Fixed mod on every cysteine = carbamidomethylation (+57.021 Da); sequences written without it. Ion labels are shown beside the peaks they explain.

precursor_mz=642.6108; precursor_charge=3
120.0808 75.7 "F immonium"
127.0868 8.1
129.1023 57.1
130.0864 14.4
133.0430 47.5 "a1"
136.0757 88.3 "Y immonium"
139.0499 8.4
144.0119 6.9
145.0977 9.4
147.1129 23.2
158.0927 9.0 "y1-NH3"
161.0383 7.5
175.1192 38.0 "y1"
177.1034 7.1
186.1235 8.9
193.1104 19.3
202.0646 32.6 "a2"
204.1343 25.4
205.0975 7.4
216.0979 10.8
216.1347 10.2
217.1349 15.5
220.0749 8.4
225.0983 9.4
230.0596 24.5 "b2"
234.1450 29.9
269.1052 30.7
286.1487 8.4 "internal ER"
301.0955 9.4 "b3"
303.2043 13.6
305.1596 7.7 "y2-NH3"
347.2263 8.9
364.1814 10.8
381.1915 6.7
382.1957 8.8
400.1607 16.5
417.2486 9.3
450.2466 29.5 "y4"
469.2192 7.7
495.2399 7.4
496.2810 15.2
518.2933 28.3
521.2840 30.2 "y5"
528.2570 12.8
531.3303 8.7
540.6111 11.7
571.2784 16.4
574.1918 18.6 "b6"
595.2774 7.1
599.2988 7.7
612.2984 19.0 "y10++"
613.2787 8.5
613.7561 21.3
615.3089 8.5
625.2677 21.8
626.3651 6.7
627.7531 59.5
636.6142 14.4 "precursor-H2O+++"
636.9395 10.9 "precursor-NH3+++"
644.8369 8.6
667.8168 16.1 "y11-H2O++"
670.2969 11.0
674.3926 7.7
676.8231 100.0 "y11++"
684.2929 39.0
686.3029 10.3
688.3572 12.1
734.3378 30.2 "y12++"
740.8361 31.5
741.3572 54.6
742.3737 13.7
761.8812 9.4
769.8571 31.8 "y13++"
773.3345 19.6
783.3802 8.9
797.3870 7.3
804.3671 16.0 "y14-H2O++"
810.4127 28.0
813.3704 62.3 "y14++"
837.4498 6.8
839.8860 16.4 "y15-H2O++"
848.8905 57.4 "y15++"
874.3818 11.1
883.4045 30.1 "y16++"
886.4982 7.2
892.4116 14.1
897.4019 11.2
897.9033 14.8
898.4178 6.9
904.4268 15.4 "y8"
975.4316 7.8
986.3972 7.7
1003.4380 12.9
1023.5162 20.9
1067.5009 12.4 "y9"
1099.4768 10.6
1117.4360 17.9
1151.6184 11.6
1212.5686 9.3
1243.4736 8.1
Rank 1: CS[Dehydrated]ASADERYYGYAGAFR (moderate, 75%); else CSAS[Dehydrated]ADERYYGYAGAFR (very low, 10%)

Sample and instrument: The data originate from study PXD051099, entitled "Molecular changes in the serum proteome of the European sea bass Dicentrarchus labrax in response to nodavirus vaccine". The sample was prepared from Dicentrarchus labrax. Recorded for this sample: material: blood serum. Digested with trypsin. Note that the instrument was Orbitrap Exploris 480.